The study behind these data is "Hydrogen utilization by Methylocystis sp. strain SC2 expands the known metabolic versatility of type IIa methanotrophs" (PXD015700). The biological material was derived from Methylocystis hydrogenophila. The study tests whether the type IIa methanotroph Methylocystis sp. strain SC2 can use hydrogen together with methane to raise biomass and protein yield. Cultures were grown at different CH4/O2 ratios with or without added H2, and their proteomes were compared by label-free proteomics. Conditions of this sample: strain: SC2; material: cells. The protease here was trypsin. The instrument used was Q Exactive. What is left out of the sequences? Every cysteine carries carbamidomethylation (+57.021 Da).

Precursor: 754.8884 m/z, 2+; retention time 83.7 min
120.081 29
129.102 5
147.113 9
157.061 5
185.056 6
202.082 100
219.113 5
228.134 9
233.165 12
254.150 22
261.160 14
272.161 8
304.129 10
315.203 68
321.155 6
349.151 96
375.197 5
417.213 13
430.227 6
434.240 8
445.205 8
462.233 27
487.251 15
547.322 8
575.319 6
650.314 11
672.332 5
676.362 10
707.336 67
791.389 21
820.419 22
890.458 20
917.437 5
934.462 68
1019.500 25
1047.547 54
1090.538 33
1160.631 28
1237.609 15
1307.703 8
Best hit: SNFLINIGYGDPAK (0.99)
Modified residues: none | Calculated mass: 1507.7671 Da | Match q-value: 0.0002
Peak labels: 120.081 imm. F, 129.102 y1-H2O, 147.113 y1, 185.056 b2-NH3, 202.082 b2, 228.134 internal IN, 233.165 internal FL-CO, 261.160 internal FL, 315.203 y3, 321.155 a3, 349.151 b3, 430.227 y4, 434.240 a4, 445.205 b4-NH3, 462.233 b4, 487.251 y5, 547.322 a5, 575.319 b5, 650.314 y6, 672.332 b6-NH3, 707.336 y7, 820.419 y8, 917.437 y9-NH3, 934.462 y9, 1047.547 y10, 1160.631 y11, 1307.703 y12